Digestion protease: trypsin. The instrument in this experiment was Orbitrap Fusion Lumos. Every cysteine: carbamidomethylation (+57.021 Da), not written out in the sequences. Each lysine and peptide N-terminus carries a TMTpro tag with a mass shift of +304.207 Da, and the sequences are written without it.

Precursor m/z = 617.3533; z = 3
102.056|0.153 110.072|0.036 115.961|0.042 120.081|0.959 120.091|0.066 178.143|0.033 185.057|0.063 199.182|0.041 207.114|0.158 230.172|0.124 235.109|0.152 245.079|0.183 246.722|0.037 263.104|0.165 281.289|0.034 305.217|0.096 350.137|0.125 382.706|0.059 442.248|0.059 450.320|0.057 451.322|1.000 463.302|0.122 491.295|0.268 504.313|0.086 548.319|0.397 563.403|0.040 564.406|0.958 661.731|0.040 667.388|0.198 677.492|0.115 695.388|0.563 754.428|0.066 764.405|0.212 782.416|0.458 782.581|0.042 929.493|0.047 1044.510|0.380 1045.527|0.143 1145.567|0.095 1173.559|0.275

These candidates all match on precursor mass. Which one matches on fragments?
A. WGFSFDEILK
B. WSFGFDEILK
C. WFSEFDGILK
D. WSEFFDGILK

WGFSFDEILK, candidate A. The b and y ions that match come to 10 for A, 8 for B, 5 for C and 5 for D.

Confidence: 99%
Ions assigned: 102.06: imm E; 120.08: imm F; 207.11: internal FS-CO; 235.11: internal FS; 245.08: internal DE; 263.10: internal FD; 305.22: tag ion; 350.14: internal SFD; 451.32: y1+; 463.30: a1+; 491.30: b1+; 548.32: b2+; 564.41: y2+; 667.39: a3+; 677.49: y3+; 695.39: b3+; 754.43: a4+; 764.41: b4-H2O+; 782.42: b4+; 929.49: b5+; 1044.51: b6+; 1145.57: a7+; 1173.56: b7+